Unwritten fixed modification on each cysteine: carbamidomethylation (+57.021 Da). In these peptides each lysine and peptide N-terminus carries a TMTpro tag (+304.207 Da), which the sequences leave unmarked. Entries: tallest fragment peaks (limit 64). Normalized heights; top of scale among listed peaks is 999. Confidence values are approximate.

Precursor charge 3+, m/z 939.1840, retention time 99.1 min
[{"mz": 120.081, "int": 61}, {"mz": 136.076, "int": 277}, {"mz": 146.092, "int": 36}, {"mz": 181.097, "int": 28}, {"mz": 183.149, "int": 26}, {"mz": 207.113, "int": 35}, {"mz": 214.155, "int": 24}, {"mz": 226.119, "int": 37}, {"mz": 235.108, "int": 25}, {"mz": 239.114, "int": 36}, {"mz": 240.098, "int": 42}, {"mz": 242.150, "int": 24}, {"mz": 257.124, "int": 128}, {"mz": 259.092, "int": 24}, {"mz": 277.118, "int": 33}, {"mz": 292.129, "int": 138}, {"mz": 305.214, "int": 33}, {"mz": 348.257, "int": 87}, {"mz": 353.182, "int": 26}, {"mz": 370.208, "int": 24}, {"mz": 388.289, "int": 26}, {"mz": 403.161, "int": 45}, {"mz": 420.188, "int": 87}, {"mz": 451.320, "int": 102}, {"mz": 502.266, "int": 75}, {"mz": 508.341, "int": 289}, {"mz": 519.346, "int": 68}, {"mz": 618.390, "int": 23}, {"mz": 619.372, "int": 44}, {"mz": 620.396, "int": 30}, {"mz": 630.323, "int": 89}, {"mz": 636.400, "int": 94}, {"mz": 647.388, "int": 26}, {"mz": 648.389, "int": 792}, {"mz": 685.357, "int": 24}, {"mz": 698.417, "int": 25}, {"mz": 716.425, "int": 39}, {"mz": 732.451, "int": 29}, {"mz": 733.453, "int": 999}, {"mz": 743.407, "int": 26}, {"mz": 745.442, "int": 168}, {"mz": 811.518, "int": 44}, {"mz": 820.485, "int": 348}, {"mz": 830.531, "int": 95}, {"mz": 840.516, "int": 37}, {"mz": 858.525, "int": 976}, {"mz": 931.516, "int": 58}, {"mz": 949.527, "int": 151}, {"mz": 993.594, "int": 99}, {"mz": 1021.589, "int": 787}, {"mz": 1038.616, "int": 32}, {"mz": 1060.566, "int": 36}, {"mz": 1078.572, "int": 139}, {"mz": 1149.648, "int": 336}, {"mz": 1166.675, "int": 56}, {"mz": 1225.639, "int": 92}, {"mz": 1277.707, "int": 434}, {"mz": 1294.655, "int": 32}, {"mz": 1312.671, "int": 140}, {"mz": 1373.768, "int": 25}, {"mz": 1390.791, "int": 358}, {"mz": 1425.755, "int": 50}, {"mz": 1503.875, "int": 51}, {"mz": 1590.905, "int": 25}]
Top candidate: TLEPLYQQLLSFEESPQGK - 99%
PTMs: only the fixed ones | Formula: C116[13C]14H205N25[15N]4O39 | Mass error: +0.0 ppm | Matched intensity: 93% | Protein match: Regulating synaptic membrane exocytosis protein 2 (Rims2, Q9JIS1) | Position in protein: 1462-1480 | Protein's organism: Rattus norvegicus | Precursor neutral mass: 2814.530 Da
Assignments:
- y1, 451.320
- y2, 508.341
- y3, 636.400
- y4, 733.453
- y5, 820.485
- y6, 949.527
- y7, 1078.572
- y8, 1225.639
- y9, 1312.671
- y10, 1425.755
- b2, 519.346
- b3, 648.389
- b4, 745.442
- b5, 858.525
- b6, 1021.589
- b7, 1149.648
- b8, 1277.707
- b9, 1390.791
- b10, 1503.875
- b11, 1590.905
- y3-H2O, 618.390
- y3-NH3, 619.372
- y4-NH3, 716.425
- y6-H2O, 931.516
- y7-H2O, 1060.566
- y9-H2O, 1294.655
- b5-H2O, 840.516
- b9-NH3, 1373.768
- a3, 620.396
- a5, 830.531
- a6, 993.594
- int. SF-CO, 207.113
- int. QL-CO, 214.155
- int. PQ, 226.119
- int. SF, 235.108
- int. QL, 242.150
- int. QQ, 257.124
- int. EE, 259.092
- int. FE, 277.118
- int. YQ, 292.129
- int. QQL, 370.208
- int. YQQ, 420.188
- int. PLYQ, 502.266
- int. PLYQQ, 630.323
- int. PLYQQL, 743.407
- F immonium, 120.081
- Y immonium, 136.076
- intact tag, 305.214

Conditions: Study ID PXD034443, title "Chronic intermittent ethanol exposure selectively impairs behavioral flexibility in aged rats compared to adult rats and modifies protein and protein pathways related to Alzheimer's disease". The sample derives from Rattus norvegicus. Conditions of this sample: material: hippocampus; time: aged (70 weeks old at start); tmt mix: ethanol gavage and water gavage rats; fraction: 7. Protease: trypsin. Spectrometer: Q Exactive HF.